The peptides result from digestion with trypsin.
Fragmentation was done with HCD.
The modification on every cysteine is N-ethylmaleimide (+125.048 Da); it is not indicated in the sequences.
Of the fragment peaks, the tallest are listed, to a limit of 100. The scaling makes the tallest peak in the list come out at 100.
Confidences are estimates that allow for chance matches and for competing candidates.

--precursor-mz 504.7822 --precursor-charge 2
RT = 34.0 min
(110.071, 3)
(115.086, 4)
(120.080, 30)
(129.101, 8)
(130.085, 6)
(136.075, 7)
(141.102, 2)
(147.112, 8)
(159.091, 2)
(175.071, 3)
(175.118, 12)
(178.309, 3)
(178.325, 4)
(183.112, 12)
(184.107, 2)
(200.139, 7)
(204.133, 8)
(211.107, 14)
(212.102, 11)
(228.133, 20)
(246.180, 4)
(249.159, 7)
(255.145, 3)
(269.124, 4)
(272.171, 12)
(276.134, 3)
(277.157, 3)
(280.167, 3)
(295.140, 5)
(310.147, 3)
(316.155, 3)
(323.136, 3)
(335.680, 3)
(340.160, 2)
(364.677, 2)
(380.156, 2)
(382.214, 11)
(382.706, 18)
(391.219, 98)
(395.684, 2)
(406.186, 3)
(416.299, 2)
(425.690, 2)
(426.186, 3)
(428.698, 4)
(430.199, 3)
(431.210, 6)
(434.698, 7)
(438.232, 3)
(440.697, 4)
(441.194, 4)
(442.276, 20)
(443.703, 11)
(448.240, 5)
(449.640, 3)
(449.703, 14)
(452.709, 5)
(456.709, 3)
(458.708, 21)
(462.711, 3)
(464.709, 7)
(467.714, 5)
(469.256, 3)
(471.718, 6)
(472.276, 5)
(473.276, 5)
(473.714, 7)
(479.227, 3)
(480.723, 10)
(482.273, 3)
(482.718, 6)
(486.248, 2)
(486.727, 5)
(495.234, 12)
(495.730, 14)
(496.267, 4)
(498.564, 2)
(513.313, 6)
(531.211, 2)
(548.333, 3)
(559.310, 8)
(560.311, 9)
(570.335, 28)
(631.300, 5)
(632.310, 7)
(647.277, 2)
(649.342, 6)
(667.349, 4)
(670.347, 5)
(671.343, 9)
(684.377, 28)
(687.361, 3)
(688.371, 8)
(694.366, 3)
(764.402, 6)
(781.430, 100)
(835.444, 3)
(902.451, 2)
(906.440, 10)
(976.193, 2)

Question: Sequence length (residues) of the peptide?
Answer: Residues: 10.

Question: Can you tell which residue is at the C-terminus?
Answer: Arginine, R.

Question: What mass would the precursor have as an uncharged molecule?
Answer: 1007.550 Da. Working: subtract the proton mass 1.00728 from the m/z, then multiply by 2.

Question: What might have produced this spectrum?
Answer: {"LNPNGAGLPR": "99%"}

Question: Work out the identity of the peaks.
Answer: 175.118: y1 +R; 272.171: y2 +P; 442.276: y4 +GL; 513.313: y5 +A; 570.335: y6 +G; 684.377: y7 +N; 781.430: y8 +P; 391.219: y8(2+); 448.240: y9(2+) +N; 228.133: b2 +LN; 255.145: y2-17; 277.157: y6-17(2+); 667.349: y7-17; 764.402: y8-17; 382.706: y8-17(2+); 211.107: b2-17; 479.227: b5-17; 200.139: a2; 496.267: p-17(2+); 184.107: NP-28 internal; 212.102: NP internal; 269.124: PNG internal; 340.160: PNGA internal

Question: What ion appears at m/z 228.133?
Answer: The peak at m/z 228.133 is assigned to b2, which represents the first 2 residues (LN), charge 1+.

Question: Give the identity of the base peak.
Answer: The peak at m/z 781.430 is the ion y8, which here means the last 8 residues (PNGAGLPR), charge 1+.

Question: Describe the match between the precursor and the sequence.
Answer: The calculated m/z is 504.7829, so the error is -1.4 ppm.

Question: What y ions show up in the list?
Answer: y1, y2, y4, y5, y6, y7, y8 and y9.